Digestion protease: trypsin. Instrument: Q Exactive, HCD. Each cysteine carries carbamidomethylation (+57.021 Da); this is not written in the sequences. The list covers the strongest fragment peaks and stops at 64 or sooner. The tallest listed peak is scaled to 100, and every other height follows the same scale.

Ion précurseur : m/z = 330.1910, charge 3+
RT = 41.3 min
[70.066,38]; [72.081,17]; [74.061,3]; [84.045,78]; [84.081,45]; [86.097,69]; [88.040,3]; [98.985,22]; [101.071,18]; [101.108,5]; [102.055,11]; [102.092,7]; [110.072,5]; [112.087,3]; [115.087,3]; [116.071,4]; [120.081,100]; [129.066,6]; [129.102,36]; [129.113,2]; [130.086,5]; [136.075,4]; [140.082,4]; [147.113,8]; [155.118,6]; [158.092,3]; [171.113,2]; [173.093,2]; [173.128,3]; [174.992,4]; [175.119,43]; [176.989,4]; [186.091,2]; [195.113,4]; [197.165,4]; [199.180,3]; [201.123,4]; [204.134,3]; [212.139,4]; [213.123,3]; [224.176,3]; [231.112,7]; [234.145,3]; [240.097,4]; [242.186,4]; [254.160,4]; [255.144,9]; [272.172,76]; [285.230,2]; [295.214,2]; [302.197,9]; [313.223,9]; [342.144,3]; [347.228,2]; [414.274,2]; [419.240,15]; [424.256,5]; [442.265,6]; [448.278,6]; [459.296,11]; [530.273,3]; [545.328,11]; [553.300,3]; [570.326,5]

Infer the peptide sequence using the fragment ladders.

In neutral form, the 3+ precursor at m/z 330.1910 has a mass of 987.551 Da.

The y ions, taken from the C-terminus, build up from water plus a proton (19.018):
y1 175.119: +156.101 = R
y2 272.172: +97.053 = P
y3 419.240: +147.068 = F
Difference between MH+ and the last y ion: 569.32 = residues not identified by this step

b ions, from the N-terminus, starting at a proton (1.007):
b2 242.186: +241.179 = possibly K + L/I (order not shown)
b3 313.223: +71.037 = A
b4 442.265: +129.042 = E
b5 570.326: +128.061 = Q
Difference between MH+ less water and the last b ion: 400.22 = residues not identified by this step

Together the steps give (241.179 Da)AEQFPR, with each open stretch written as its mass.

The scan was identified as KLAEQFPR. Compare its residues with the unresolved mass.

241.179 = KL (calculated 241.179)
Calculated mass 987.550 Da; observed 987.551 Da.

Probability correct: 0.99
Annotation:
ion	m/z
y1	175.119
y2	272.172
y3	419.240
b2	242.186
b3	313.223
b4	442.265
b5	570.326
y1-NH3	158.092
y2-H2O	254.160
y2-NH3	255.144
y4-NH3	530.273
b2-H2O	224.176
b3-H2O	295.214
b4-H2O	424.256
b4-NH3^2	213.123
b5-NH3	553.300
a1	101.108
a3	285.230
a4	414.274
imm. P	70.066
imm. E-H2O	84.045
imm. K-NH3	84.081
imm. L/I	86.097
imm. Q	101.071
imm. E	102.055
imm. R-NH3	112.087
imm. F	120.081
imm. R	129.113